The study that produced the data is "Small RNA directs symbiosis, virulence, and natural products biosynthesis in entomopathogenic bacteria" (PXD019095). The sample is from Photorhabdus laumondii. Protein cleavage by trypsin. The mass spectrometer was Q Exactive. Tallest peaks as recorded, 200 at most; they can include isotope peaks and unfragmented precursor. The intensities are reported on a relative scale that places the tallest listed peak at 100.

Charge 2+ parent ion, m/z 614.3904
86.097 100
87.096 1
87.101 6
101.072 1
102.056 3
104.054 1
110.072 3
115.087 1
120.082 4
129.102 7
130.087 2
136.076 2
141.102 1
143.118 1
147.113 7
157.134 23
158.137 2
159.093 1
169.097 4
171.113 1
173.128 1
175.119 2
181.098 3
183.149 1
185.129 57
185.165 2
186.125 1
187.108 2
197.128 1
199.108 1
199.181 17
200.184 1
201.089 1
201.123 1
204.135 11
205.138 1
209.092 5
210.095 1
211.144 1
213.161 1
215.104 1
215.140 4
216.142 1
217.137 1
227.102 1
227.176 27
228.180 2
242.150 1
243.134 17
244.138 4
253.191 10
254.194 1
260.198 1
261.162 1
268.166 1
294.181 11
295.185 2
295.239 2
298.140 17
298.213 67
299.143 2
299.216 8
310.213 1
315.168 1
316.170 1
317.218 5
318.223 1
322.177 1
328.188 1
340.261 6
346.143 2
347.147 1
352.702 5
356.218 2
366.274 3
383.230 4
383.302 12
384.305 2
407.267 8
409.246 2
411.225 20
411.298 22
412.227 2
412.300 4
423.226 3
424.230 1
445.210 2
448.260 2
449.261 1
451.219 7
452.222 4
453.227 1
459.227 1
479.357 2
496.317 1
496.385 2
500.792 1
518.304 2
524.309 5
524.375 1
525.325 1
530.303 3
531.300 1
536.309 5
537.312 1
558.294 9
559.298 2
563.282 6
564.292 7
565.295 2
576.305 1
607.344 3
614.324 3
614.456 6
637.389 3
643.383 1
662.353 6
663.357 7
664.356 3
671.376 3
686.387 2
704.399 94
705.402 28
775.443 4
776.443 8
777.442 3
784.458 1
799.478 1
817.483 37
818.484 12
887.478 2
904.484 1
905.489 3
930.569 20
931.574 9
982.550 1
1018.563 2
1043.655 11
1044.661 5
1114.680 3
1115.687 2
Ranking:
* LALLIPAELFK 0.99
Modified residues: none
Elemental formula: C61H102N12O14
Explained intensity: 79%
Bond coverage: 10 of 10
Protein match: Na+/H+ antiporter NhaC (nhaC, A0A6L9JNR4)
Precursor neutral mass: 1226.766 Da
Peak labels: 86.097 Imm-L/I, 87.101 Imm-L/I M+1, 102.056 Imm-E, 120.082 Imm-F, 129.102 y(1)-H2O, 130.087 y(1)-NH3, 141.102 int. PA-CO, 147.113 y(1), 157.134 a(2), 158.137 a(2) M+1, 169.097 int. PA, 183.149 int. IP-CO, 185.129 b(2), 199.181 int. LL-CO, 200.184 int. LL-CO M+1, 201.089 int. AE, 211.144 int. IP, 215.140 int. EL-CO, 216.142 int. EL-CO M+1, 227.176 int. LL, 228.180 int. LL M+1, 243.134 int. EL, 244.138 int. EL M+1, 261.162 int. LF, 294.181 y(2), 295.185 y(2) M+1, 298.140 int. PAE, 298.213 b(3), 299.143 int. PAE M+1, 299.216 b(3) M+1, 340.261 int. LLI, 352.702 y(6)^2+, 383.302 a(4), 384.305 a(4) M+1, 407.267 y(3), 409.246 y(7)^2+, 411.225 int. IPAE, 411.298 b(4), 412.227 int. IPAE M+1, 412.300 b(4) M+1, 518.304 y(4)-H2O, 536.309 y(4), 537.312 y(4) M+1, 558.294 int. PAELF, 559.298 int. PAELF M+1, 607.344 y(5), 686.387 y(6)-H2O, 704.399 y(6), 705.402 y(6) M+1, 799.478 y(7)-H2O, 817.483 y(7), 818.484 y(7) M+1, 930.569 y(8), 931.574 y(8) M+1, 1043.655 y(9), 1044.661 y(9) M+1, 1114.680 y(10), 1115.687 y(10) M+1